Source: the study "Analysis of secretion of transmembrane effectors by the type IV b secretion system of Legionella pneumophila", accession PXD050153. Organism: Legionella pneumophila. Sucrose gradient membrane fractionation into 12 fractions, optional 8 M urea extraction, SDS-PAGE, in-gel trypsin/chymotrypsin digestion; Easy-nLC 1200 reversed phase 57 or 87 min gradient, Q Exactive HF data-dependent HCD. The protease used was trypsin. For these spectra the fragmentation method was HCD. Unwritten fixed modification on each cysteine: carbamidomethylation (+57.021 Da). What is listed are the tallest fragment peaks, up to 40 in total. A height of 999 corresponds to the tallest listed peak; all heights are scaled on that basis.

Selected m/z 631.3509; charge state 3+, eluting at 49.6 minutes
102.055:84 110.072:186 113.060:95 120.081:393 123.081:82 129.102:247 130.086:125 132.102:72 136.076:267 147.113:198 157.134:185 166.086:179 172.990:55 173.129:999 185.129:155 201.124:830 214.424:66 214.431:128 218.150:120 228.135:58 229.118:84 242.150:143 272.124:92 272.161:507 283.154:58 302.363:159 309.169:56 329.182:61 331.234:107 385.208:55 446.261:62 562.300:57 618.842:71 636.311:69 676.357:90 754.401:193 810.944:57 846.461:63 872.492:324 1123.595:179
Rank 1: SLALGVDIGGHPMVVDLAK
Match probability: 99%
Close rivals: none in contention
Modified residues: none
Chemical formula: C84H142N22O25S
Theoretical neutral mass: 1891.0237 Da
Mass error: +3.8 ppm
Intensity explained: 74%
Observed mass: 1891.031 Da
Interpreted peaks: 110.072 imm H, 129.102 y1-H2O, 130.086 y1-NH3, 147.113 y1, 157.134 internal LA-CO, 173.129 a2, 185.129 internal LA, 201.124 b2, 218.150 y2, 228.135 internal IGG, 229.118 internal DI, 242.150 internal ALG, 272.124 internal GVD, 272.161 b3, 331.234 y3, 385.208 internal LGVD, 446.261 y4, 562.300 y11++, 618.842 y12++, 676.357 y13++, 754.401 y15++, 810.944 y16++, 846.461 y17++, 872.492 y8, 1123.595 y11